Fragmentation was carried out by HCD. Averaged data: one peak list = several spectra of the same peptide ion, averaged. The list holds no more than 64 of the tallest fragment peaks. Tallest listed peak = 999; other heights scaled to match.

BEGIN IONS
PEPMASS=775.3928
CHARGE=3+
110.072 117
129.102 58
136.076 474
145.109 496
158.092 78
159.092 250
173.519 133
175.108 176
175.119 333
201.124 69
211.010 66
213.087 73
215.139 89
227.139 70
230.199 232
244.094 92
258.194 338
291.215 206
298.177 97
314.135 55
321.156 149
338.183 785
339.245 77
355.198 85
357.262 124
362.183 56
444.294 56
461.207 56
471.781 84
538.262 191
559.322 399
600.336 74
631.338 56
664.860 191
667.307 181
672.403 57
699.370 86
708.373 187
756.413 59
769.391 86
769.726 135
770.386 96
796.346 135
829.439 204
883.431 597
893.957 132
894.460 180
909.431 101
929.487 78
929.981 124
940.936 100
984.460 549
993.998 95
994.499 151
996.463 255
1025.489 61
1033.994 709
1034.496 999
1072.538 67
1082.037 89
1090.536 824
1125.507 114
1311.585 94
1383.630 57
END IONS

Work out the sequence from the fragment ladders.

Charge 3+ and m/z 775.3928 put the neutral mass of the precursor at 2323.157 Da.

Start at 19.018 (water plus a proton) and follow the y series from the C-terminus:
y1 175.119: +156.101 = R
y2 338.183: +163.064 = Y
y4 538.262: +200.079 = possibly A + E, or C + P
y5 667.307: +129.045 = E
y6 796.346: +129.039 = E
y7 909.431: +113.085 = L/I
y8 996.463: +87.032 = S
y9 1125.507: +129.044 = E
y10 1311.585: +186.078 = W
Beyond the last y ion, up to the whole peptide (MH+): 1012.58 = an unassigned stretch

Starting from a proton (1.007), the b series reads from the N-terminus:
b1 258.194: +257.187 = L/I with the terminal +144.10
b2 357.262: +99.068 = V
b3 444.294: +87.032 = S
b4 559.322: +115.028 = D
b5 672.403: +113.081 = L/I

Between the cleavages of b 672.403 and y 1311.585, by the precursor mass: 341.18 = an unassigned stretch

From these steps alone: (itraq4)-LVSDL[gap 341.18]WESLEE[gap 200.079]YR. Mass does not tell L from I, so L stands for either.

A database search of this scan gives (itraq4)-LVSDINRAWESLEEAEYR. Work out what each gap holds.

NRA accounts for the 341.18 gap (calc. 341.181).
AE accounts for the 200.079 gap (calc. 200.080).
Calculated mass 2323.157 Da; observed 2323.157 Da.

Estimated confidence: 99%
Fragment annotation:
- Y immonium, 136.08
- intact tag, 145.11
- y1-17, 158.09
- W immonium, 159.09
- y1, 175.12
- internal SL, 201.12
- a1, 230.20
- b1, 258.19
- y2-17, 321.16
- y2, 338.18
- b2, 357.26
- b3, 444.29
- b7^2+, 471.78
- y4, 538.26
- b4, 559.32
- b9^2+, 600.34
- b10^2+, 664.86
- y5, 667.31
- b5, 672.40
- b11-18^2+, 699.37
- b11^2+, 708.37
- precursor-18^3+, 769.39
- precursor-18^3+ M+1, 769.73
- y6, 796.35
- b13^2+, 829.44
- y14^2+, 883.43
- b14^2+, 893.96
- b14^2+ M+1, 894.46
- y7, 909.43
- y15^2+, 940.94
- y16^2+, 984.46
- b16^2+, 994.00
- b16^2+ M+1, 994.50
- y8, 996.46
- y17-17^2+, 1025.49
- y17^2+, 1033.99
- y17^2+ M+1, 1034.50
- y9, 1125.51
- y10, 1311.59